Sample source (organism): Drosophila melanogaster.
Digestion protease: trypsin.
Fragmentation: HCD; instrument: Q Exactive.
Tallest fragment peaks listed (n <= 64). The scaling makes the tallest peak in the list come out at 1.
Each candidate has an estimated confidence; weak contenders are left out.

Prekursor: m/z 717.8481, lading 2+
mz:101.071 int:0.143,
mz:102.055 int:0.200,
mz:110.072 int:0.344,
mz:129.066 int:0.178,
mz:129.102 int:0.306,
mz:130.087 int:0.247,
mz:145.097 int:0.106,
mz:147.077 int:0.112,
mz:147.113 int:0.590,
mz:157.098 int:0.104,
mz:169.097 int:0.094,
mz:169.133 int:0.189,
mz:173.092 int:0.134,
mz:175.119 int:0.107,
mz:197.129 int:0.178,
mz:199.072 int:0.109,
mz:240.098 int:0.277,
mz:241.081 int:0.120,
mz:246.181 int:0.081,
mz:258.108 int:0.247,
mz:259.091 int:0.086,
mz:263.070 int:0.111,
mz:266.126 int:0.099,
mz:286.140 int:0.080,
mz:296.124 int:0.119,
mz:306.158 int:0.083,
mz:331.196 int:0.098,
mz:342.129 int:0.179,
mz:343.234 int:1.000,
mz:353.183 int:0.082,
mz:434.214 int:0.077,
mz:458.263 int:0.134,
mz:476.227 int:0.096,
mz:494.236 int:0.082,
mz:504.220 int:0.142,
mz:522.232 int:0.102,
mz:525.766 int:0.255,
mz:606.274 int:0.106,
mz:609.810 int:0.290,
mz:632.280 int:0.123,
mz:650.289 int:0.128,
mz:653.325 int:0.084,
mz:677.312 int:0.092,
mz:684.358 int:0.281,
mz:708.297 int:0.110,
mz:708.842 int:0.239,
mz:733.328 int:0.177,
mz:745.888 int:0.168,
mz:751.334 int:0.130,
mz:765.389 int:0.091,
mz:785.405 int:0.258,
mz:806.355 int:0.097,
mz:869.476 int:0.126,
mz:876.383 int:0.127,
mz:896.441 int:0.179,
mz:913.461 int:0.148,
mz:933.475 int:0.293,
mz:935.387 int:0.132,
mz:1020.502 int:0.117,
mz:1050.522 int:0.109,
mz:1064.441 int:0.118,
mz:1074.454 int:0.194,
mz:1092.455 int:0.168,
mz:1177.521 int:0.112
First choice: ESPAHQTPEDPVK, 99%
PTMs: none | Elemental formula: C61H95N17O23 | Theoretical neutral mass: 1433.6787 Da | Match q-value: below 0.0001 | Protein's organism: Drosophila melanogaster | Precursor neutral mass: 1433.682 Da | Order taken from the database: P3-A4, P8-E9
Peak assignments:
| m/z | ion |
|---|---|
| 147.113 | y1+ |
| 246.181 | y2+ |
| 343.234 | y3+ |
| 458.263 | y4+ |
| 684.358 | y6+ |
| 785.405 | y7+ |
| 913.461 | y8+ |
| 1050.522 | y9+ |
| 525.766 | y9++ |
| 609.810 | y11++ |
| 653.325 | y12++ |
| 522.232 | b5+ |
| 650.289 | b6+ |
| 751.334 | b7+ |
| 1092.455 | b10+ |
| 129.102 | y1-H2O+ |
| 130.087 | y1-NH3+ |
| 896.441 | y8-NH3+ |
| 199.072 | b2-H2O+ |
| 296.124 | b3-H2O+ |
| 504.220 | b5-H2O+ |
| 632.280 | b6-H2O+ |
| 733.328 | b7-H2O+ |
| 1074.454 | b10-H2O+ |
| 102.055 | a1+ |
| 286.140 | a3+ |
| 494.236 | a5+ |
| 708.842 | precursor-H2O++ |
| 169.097 | int(PA) |
| 169.133 | int(PV-CO) |
| 197.129 | int(PV) |
| 266.126 | int(HQ) |
| 306.158 | int(PAH) |
| 342.129 | int(PED) |
| 434.214 | int(PAHQ) |
| 101.071 | immonium Q |
| 110.072 | immonium H |